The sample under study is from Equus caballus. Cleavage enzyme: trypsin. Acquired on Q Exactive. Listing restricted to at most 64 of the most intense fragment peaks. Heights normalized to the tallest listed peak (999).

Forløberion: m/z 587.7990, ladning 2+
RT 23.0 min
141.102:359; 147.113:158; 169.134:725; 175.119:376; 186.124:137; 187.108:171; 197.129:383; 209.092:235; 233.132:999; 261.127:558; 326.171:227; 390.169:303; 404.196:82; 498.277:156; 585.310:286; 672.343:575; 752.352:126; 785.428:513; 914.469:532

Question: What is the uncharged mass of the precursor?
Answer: By the relation M = (m/z − 1.00728) × 2, M is 1173.583 Da.

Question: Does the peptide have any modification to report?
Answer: Yes, it is modified: oxidation on M1.

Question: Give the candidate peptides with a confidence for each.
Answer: M[Oxidation]LELSSHVSR (confidence 99%)

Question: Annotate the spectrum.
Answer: y1 +R 175.12, y4 +HVS 498.28, y5 +S 585.31, y6 +S 672.34, y7 +L 785.43, y8 +E 914.47, b2 +M[Oxidation]L 261.13, b3 +E 390.17, b2-CH4SO 197.13, b3-CH4SO 326.17, a2 233.13, int(VS) 187.11

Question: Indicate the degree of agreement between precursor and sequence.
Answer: Expected m/z 587.7979; deviation +1.9 ppm.

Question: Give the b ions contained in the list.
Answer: b2 and b3.

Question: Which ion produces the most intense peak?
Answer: That's a2 at m/z 233.132, in other words the first 2 residues (ML), charge 1+, minus CO.

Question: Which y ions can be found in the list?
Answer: y1, y4, y5, y6, y7 and y8.